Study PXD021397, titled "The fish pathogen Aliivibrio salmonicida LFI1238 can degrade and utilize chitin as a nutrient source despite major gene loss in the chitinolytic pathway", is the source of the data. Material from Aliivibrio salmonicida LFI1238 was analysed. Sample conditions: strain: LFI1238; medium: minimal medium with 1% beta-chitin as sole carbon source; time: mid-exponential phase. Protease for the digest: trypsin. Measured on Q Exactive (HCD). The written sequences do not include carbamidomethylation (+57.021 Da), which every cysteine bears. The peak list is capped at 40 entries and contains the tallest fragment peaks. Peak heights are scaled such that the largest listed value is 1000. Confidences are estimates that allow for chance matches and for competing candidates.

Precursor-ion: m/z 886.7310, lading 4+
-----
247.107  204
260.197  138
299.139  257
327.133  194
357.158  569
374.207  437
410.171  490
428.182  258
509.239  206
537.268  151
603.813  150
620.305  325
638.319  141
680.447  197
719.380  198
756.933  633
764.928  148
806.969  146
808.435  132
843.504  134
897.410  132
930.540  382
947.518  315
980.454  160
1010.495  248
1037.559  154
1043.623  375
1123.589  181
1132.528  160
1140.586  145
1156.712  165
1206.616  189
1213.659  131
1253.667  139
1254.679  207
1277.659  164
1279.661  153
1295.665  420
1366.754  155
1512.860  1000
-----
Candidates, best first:
* IITM[Oxidation]PHVSDITAPIYYTVPMQLLSYHVALIK (strong)
PTMs: oxidation on M4
Monoisotopic mass: 3542.8921 Da
Precursor mass error: +0.8 ppm
Taxon: Aliivibrio salmonicida
Residues whose order the peaks leave open: I1-V7, S8-D9, T11-A12, P13-V18, P19-Q21, H26-L29, I30-K31
Explained peaks:
-----
247.107  204 <?>
260.197  138 <y2>
299.139  257 <internal YY-28>
327.133  194 <internal YY>
357.158  569 <internal PMQ>
374.207  437 <internal PIY>
410.171  490 <internal YYT-18>
428.182  258 <internal YYT>
509.239  206 <?>
537.268  151 <internal PIYY>
603.813  150 <b11-18(2+)>
620.305  325 <?>
638.319  141 <internal PIYYT>
680.447  197 <y6>
719.380  198 <?>
756.933  633 <y13(2+)>
764.928  148 <?>
806.969  146 <?>
808.435  132 <b7>
843.504  134 <y7>
897.410  132 <?>
930.540  382 <y8>
947.518  315 <?>
980.454  160 <?>
1010.495  248 <b9>
1037.559  154 <?>
1043.623  375 <y9>
1123.589  181 <b10>
1132.528  160 <?>
1140.586  145 <?>
1156.712  165 <y10>
1206.616  189 <b11-18>
1213.659  131 <?>
1253.667  139 <?>
1254.679  207 <?>
1277.659  164 <b12-18>
1279.661  153 <?>
1295.665  420 <b12>
1366.754  155 <?>
1512.860  1000 <y13>
-----